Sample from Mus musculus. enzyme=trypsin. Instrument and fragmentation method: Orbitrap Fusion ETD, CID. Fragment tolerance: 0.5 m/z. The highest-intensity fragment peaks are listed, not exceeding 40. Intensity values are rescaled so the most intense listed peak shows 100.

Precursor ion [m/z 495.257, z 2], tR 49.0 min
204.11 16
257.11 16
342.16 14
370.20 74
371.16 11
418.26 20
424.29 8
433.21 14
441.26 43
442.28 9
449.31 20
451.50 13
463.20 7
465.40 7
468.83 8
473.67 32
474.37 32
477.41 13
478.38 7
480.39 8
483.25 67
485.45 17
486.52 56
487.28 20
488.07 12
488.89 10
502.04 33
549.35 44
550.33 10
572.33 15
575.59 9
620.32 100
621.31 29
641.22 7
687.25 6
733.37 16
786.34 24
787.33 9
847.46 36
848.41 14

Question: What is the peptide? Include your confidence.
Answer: [Carbamyl]-VNLAMDVGK
Est. probability: 0.90
Other candidates: none

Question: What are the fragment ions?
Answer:
204.11 → y2
257.11 → b2
342.16 → a3
370.20 → b3
371.16 → b3 isotope
418.26 → y4
424.29 → y8++ or b4-NH3
441.26 → b4
442.28 → b4 isotope
486.52 → prec-H2O++
549.35 → y5
550.33 → y5 isotope
572.33 → b5
620.32 → y6
621.31 → y6 isotope
687.25 → b6
733.37 → y7
786.34 → b7
787.33 → b7 isotope
847.46 → y8
848.41 → y8 isotope

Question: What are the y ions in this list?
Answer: y2, y4, y5, y6, y7 and y8.

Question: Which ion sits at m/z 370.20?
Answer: Assignment for m/z 370.20: b3, i.e. the first 3 residues (VNL), charge 1+.

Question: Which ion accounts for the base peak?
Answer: Identity of m/z 620.32: y6 - the last 6 residues (AMDVGK), charge 1+.